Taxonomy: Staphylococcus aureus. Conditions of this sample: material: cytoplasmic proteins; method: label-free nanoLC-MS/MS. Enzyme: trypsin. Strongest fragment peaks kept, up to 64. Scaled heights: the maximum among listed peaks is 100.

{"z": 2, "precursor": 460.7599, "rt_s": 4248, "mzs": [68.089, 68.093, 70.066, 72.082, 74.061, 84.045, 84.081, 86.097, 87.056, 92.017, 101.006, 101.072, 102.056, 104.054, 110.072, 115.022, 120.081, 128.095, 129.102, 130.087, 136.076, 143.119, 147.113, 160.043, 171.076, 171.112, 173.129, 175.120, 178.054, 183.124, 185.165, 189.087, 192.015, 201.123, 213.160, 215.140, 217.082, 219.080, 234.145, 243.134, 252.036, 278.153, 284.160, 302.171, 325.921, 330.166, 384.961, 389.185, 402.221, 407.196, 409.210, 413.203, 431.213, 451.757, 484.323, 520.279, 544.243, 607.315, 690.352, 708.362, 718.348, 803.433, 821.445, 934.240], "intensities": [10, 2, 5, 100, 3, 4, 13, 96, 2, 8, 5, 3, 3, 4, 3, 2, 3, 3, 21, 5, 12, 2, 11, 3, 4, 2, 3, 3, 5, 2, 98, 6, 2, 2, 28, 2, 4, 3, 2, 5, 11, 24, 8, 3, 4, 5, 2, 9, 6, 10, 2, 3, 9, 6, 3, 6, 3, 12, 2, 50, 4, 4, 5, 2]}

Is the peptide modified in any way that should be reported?
No, there is none to report.

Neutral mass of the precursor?
In daltons, 919.505, from (m/z − 1.00728) × 2.

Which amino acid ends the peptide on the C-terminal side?
Lysine [K].

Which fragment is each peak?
[(72.082, "imm V"), (74.061, "imm T"), (84.045, "imm E-H2O"), (84.081, "imm K-NH3"), (86.097, "imm L/I"), (102.056, "imm E"), (104.054, "imm M"), (129.102, "y1-H2O"), (130.087, "y1-NH3"), (147.113, "y1"), (171.076, "internal TS-H2O"), (173.129, "internal SI-CO"), (185.165, "a2"), (189.087, "internal TS"), (201.123, "internal SI"), (213.160, "b2"), (215.140, "internal LT"), (243.134, "internal IE"), (278.153, "y2"), (284.160, "internal LTS-H2O"), (302.171, "internal LTS"), (330.166, "internal SIE"), (389.185, "y3-H2O"), (402.221, "y7-H2O++"), (407.196, "y3"), (431.213, "internal TSIE"), (451.757, "p-H2O++"), (520.279, "y4"), (607.315, "y5"), (690.352, "y6-H2O"), (708.362, "y6"), (803.433, "y7-H2O"), (821.445, "y7")]

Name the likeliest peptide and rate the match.
VLTSIEMK, probability 0.99

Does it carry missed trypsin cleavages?
None.

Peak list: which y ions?
y1, y2, y3, y4, y5, y6 and y7.

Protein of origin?
Uridylate kinase (pyrH, P65935), residues 102 to 109.